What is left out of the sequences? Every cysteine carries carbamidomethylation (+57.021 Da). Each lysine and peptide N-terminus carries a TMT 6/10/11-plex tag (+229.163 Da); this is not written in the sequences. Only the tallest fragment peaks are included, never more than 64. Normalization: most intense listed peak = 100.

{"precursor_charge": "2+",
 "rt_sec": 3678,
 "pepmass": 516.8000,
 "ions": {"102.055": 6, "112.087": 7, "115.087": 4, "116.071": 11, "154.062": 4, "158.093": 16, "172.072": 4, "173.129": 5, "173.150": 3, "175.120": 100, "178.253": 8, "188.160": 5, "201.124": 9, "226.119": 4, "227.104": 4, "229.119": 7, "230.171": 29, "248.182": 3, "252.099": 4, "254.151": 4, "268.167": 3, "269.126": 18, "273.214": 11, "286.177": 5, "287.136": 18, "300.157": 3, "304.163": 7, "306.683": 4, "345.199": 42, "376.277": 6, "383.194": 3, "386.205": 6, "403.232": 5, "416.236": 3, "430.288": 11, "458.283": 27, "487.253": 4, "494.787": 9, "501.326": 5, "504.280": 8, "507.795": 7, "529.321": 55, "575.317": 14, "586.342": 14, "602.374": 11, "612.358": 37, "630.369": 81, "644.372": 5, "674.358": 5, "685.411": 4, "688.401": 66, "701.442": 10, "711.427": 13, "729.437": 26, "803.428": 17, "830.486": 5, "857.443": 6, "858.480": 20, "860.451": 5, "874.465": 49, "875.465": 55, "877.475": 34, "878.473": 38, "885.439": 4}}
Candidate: DLATVER [near certain]
PTMs: only the fixed ones
Monoisotopic mass: 1031.5814 Da
Precursor error: +3.9 ppm
Intensity explained: 65%
Cleavages seen: 6 of 6
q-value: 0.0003
Protein: Uncharacterized protein (Dhaf_1548, B8FP73)
Position in protein: 204-210
Assigned peaks: imm. E (102.055), imm. R-NH3 (112.087), y1-NH3 (158.093), internal TV-CO (173.129), y1 (175.120), internal TV (201.124), internal VE (229.119), intact tag (230.171), internal LAT-H2O (268.167), internal LAT (286.177), y2-NH3 (287.136), y2 (304.163), b1 (345.199), y3-NH3 (386.205), y3 (403.232), a2 (430.288), b2 (458.283), y4-NH3 (487.253), a3 (501.326), y4 (504.280), prec-H2O++ (507.795), b3 (529.321), y5 (575.317), a4 (602.374), b4-H2O (612.358), b4 (630.369), y6 (688.401), a5 (701.442), b5-H2O (711.427), b5 (729.437), a6 (830.486), b6 (858.480)

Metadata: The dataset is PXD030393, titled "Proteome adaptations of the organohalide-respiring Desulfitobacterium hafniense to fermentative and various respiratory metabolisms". Sample organism: Desulfitobacterium hafniense DCB-2. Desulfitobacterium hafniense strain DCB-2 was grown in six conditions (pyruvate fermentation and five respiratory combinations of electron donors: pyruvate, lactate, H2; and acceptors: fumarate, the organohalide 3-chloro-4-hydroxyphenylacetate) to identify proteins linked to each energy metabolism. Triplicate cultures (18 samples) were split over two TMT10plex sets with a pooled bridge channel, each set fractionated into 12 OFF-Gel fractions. The sample: strain: DCB-2; material: cells; extract: OFF-Gel peptide fraction; fraction: 01. Digestion: trypsin. The instrument in this experiment was Orbitrap Fusion Lumos; ions were fragmented by HCD.